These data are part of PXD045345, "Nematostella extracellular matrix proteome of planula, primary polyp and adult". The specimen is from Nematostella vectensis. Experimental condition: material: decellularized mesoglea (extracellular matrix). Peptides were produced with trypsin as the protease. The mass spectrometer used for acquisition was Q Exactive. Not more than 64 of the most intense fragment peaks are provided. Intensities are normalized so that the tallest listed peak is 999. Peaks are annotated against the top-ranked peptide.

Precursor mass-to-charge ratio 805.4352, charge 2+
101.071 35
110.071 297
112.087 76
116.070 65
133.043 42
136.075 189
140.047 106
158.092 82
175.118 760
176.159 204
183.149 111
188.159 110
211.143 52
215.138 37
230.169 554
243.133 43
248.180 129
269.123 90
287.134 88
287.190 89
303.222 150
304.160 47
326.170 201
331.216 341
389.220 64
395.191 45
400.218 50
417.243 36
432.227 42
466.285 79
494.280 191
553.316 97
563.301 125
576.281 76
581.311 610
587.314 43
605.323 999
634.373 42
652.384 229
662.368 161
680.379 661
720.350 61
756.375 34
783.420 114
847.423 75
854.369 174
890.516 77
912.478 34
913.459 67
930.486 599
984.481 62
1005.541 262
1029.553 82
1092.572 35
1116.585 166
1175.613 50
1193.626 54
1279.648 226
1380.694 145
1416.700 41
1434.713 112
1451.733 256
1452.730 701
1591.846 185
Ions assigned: 175.12 y1, 304.16 y2, 417.24 y3, 605.32 y5, 720.35 y6, 930.49 y8, 1029.55 y9, 1116.59 y10, 1279.65 y11, 331.22 b1, 494.28 b2, 581.31 b3, 680.38 b4, 890.52 b6, 1005.54 b7, 1092.57 b8, 1193.63 b9, 158.09 y1-NH3, 287.13 y2-NH3, 400.22 y3-NH3, 587.31 y5-H2O, 912.48 y8-H2O, 913.46 y8-NH3, 563.30 b3-H2O, 662.37 b4-H2O, 1175.61 b9-H2O, 303.22 a1, 466.29 a2, 553.32 a3, 652.38 a4, 183.15 int. PI-CO, 211.14 int. PI, 215.14 int. TL, 243.13 int. LE, 326.17 int. PID, 112.09 imm R-NH3, 136.08 imm Y, 230.17 cleaved tag
Top hit: (tmt)-TYSVPIDSTLER, very strong
Calculated mass: 1608.8562 Da
Order not fixed by the main ion series: P5-I6